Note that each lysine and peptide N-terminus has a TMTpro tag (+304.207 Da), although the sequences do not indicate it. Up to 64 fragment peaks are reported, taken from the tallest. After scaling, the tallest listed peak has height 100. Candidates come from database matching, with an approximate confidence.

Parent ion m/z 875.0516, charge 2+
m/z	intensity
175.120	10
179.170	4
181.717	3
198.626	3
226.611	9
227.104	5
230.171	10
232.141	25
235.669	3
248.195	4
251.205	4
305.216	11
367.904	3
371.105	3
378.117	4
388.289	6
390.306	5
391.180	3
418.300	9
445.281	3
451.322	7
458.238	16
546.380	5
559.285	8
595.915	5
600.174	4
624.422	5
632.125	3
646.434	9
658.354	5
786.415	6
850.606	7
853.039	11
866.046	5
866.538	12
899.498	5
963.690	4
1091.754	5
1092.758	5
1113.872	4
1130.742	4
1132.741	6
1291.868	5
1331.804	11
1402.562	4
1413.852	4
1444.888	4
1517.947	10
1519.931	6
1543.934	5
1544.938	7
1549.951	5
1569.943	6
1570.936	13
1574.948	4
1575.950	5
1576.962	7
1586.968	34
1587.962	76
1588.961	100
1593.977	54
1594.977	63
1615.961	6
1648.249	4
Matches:
1. LKLQVTPEGR (prob. 99%)
PTMs: only the fixed ones
Share of listed intensity explained: 25%
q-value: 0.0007
Source protein: 1-phosphatidylinositol 4,5-bisphosphate phosphodiesterase beta-1 (Plcb1, Q9Z1B3)
Residues: 159-168
Ion assignments:
175.120  y1
232.141  y2
305.216  tag ion
390.306  a1
418.300  b1
458.238  y4
559.285  y5
595.915  b5^2+
646.434  b6^2+
658.354  y6
786.415  y7
850.606  b2
866.046  parent-H2O^2+
866.538  parent-NH3^2+
899.498  y8
963.690  b3
1091.754  b4
1092.758  b4 13C
1291.868  b6
1331.804  y9
1517.947  b8

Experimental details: The sample was sourced from Mus musculus. Protease for the digest: trypsin. Note that the data were acquired on Orbitrap Exploris 480 with HCD fragmentation.